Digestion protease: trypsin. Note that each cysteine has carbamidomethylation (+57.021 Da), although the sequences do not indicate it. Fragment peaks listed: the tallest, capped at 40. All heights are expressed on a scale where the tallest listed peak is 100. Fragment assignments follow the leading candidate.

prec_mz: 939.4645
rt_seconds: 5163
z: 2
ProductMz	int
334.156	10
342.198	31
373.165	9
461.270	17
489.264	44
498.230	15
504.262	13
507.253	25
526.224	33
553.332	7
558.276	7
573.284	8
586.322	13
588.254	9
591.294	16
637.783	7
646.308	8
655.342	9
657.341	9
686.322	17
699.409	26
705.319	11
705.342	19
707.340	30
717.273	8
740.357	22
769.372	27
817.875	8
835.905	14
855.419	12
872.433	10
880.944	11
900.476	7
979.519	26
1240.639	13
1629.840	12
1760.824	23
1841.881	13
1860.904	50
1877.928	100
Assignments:
* 334.156 = y3
* 342.198 = b3
* 461.270 = a4
* 489.264 = b4
* 504.262 = y5
* 573.284 = y6-H2O
* 586.322 = b5
* 591.294 = y6
* 699.409 = b6
* 705.342 = y7
* 900.476 = b8
* 1760.824 = b16
* 1877.928 = parent
Proposed sequence: IIDFPLSNCINSGIDTV (prob. 99%)
Modified residues: only the fixed ones | Elemental formula: C82H132N20O28S | Share of listed intensity explained: 44% | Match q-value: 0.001 | Neutral mass: 1876.914 Da | Peptide ends: one end was not made by the enzyme | Residues the ladder does not order: I1-D3, S7-N8, C9-I10, G13-I14, D15-T16